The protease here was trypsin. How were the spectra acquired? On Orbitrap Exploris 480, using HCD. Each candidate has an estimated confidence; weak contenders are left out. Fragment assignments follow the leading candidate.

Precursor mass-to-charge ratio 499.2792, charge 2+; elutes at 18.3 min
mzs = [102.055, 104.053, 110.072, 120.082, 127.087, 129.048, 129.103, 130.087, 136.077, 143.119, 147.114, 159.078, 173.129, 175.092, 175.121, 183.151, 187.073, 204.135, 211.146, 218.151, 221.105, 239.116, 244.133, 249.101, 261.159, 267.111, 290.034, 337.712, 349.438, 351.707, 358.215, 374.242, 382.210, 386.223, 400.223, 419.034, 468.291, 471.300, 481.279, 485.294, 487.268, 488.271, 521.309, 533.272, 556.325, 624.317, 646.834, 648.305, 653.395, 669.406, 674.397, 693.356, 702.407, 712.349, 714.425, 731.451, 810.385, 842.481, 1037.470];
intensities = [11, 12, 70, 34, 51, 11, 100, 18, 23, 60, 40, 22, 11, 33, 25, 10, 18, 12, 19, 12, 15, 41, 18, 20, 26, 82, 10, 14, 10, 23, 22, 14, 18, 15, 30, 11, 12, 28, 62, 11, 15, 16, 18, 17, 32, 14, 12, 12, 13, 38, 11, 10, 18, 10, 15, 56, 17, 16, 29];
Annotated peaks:
147.114	y_1 +K
261.159	y_2 +N
374.242	y_3 +L
521.309	y_4 +F
731.451	y_6 +PL
267.111	b_2 +HE
624.317	b_5 +PLF
129.103	y_1-18
130.087	y_1-17
244.133	y_2-17
714.425	y_6-17
842.481	y_7-18
249.101	b_2-18
239.116	a_2
358.215	int. PLF
471.300	int. PLFL
102.055	imm. E
110.072	imm. H
120.082	imm. F
Proposed sequence: HEPLFLNK
Confidence: secure, 99%
Alternatives: none found
Modified residues: none
Chemical formula: C47H72N12O12
Monoisotopic mass: 996.5393 Da
Matched intensity: 45%
Stretches of unproven order: H1-E2, P3-L4